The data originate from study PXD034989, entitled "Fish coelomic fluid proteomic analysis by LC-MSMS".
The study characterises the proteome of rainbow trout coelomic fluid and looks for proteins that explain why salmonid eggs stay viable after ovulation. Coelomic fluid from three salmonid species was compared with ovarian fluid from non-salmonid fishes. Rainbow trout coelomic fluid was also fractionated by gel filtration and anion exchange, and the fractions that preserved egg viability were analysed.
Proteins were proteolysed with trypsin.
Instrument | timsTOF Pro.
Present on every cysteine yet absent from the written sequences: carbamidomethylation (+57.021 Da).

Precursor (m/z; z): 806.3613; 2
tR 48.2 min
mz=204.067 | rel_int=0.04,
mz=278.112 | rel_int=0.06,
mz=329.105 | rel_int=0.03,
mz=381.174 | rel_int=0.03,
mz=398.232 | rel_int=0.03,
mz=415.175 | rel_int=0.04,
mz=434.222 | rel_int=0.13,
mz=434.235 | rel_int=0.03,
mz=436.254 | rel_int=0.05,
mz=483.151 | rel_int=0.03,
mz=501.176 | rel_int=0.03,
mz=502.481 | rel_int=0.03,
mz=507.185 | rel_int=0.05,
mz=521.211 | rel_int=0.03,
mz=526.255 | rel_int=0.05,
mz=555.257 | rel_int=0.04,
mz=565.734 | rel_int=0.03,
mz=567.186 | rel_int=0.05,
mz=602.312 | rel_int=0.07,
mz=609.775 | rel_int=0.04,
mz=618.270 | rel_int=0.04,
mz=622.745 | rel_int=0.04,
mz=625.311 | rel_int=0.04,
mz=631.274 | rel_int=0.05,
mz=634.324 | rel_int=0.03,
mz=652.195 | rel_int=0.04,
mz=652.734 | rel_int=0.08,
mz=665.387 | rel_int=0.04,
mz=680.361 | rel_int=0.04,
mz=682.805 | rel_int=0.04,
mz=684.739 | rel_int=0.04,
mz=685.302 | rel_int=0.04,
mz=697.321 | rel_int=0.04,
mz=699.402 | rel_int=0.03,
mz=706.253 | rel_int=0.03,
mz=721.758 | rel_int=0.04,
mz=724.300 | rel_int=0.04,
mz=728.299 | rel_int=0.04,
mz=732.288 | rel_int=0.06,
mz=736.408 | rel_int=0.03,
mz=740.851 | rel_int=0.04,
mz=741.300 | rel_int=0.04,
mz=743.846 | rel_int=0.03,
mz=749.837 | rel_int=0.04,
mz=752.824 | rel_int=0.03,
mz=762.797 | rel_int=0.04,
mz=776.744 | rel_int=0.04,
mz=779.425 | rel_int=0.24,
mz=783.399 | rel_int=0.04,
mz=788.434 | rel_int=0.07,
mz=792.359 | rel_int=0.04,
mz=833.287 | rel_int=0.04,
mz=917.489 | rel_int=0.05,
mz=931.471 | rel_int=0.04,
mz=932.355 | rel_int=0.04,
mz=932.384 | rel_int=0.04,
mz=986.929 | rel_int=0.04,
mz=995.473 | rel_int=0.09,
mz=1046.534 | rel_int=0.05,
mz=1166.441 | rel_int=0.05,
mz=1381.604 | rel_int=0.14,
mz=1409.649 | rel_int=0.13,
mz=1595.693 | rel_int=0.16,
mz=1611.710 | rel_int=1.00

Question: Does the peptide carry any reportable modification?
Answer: No, there is none to report.

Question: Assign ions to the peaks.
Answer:
m/z 434.222: y4
m/z 567.186: b5
m/z 625.311: y11++
m/z 680.361: y6
m/z 724.300: b13-H2O++
m/z 779.425: y7
m/z 833.287: b7
m/z 932.355: b8
m/z 1409.649: y12
m/z 1611.710: precursor

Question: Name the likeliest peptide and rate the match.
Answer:
* DSCGFEHVFVGETK (99%)

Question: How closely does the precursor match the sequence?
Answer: Using the theoretical m/z of 806.3590, one obtains an error of +2.8 ppm.